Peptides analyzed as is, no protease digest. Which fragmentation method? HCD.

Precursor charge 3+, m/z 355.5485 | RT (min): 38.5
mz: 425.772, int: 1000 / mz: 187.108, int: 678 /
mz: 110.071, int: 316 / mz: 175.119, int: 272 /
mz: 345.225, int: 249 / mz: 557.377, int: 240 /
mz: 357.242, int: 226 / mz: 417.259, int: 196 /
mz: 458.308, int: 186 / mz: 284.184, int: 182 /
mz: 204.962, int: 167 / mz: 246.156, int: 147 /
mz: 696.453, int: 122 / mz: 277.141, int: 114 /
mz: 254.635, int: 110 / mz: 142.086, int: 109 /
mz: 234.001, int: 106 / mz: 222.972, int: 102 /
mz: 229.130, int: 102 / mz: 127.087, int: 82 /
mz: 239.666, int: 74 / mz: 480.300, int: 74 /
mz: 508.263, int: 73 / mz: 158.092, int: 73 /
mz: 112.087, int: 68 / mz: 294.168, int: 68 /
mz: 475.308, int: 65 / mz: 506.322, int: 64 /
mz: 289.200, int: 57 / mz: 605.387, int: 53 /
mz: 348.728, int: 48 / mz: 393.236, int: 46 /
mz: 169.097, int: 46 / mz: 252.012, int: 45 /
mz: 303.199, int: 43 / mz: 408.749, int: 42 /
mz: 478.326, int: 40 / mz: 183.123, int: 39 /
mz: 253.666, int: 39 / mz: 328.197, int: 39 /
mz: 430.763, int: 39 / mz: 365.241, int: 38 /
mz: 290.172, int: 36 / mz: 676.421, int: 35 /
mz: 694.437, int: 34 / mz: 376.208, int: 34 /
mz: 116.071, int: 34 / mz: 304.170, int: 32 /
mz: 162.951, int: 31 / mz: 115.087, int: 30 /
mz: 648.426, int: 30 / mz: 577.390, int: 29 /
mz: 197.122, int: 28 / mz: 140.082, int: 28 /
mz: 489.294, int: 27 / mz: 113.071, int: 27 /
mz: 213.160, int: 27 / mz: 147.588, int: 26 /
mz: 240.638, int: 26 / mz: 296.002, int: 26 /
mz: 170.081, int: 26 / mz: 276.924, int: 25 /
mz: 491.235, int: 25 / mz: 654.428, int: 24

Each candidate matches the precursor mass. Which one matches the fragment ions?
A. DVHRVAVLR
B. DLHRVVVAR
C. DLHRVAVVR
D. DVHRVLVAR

It's D: DVHRVLVAR.

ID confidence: firm
Fragment assignments:
175.119  y1
246.156  y2
345.225  y3
458.308  y4
557.377  y5
357.242  y6++
425.772  y7++
284.184  y7+++
475.308  y8++
508.263  b4
254.635  b4++
304.170  b5++
158.092  y1-NH3
229.130  y2-NH3
328.197  y3-NH3
696.453  y6-NH3
348.728  y6-NH3++
417.259  y7-NH3++
491.235  b4-NH3
187.108  a2
213.160  internal VL
294.168  internal HR
393.236  internal VHR
506.322  internal HRVL
110.071  Imm-H
112.087  Imm-R-NH3